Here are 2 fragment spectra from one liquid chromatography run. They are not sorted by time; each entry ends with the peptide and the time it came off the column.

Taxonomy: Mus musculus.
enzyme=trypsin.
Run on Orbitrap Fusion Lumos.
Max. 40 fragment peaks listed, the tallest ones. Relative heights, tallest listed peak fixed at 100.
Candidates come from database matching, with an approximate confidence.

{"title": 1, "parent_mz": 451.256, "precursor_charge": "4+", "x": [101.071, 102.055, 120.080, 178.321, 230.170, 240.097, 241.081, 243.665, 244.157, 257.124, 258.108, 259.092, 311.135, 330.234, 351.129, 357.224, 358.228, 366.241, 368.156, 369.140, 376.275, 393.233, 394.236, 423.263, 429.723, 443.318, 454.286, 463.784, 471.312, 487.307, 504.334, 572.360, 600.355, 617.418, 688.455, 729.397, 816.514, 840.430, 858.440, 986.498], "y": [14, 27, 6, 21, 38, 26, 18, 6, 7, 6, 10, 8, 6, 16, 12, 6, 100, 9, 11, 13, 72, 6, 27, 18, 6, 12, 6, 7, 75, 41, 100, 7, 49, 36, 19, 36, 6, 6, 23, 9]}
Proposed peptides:
  (tmt)-QLEEEQQALQK(tmt), near certain, 99%
Matched peaks:
b1 358.23
y2 504.33
b2 471.31
y1 376.28
b3 600.36
y2-NH3 487.31
whole tag 230.17
b4 729.40
y3 617.42
Imm-E 102.06
internal EQ-H2O 240.10
b5 858.44
y4 688.46
internal EE-H2O 241.08
a1 330.23
Imm-Q 101.07
a2 443.32
internal EQ 258.11
b6 986.50
internal EE 259.09
y2-NH3 2+ 244.16
a3 572.36
y5 816.51
internal QQ 257.12
b2-NH3 454.29
b5-H2O 840.43
RT (min): 42.0

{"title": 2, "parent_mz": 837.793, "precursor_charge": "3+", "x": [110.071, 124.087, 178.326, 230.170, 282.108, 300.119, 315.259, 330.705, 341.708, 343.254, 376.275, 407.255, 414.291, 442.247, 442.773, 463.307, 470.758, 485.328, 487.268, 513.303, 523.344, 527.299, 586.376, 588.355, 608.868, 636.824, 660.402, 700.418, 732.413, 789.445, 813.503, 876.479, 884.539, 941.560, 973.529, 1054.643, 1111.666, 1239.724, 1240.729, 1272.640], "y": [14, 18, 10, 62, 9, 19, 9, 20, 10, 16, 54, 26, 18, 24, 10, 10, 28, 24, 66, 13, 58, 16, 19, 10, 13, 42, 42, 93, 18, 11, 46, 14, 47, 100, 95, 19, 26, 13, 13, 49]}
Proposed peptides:
  (tmt)-IAATNLAGIGQPSDPSEHFK(tmt), near certain, 99%
Matched peaks:
b8 941.56
y6 973.53
b5 700.42
y6 2+ 487.27
whole tag 230.17
y2 523.34
y1 376.28
y9 1272.64
b7 884.54
b6 813.50
y3 660.40
y9 2+ 636.82
b10 1111.67
b3 485.33
y3 2+ 330.71
b4 586.38
internal PSD 300.12
b9 1054.64
b2 414.29
b1 343.25
Imm-H 110.07
y5 876.48
b11 isotope 1240.73
b11 1239.72
y4 789.45
internal PSD-H2O 282.11
a1 315.26
RT (min): 57.2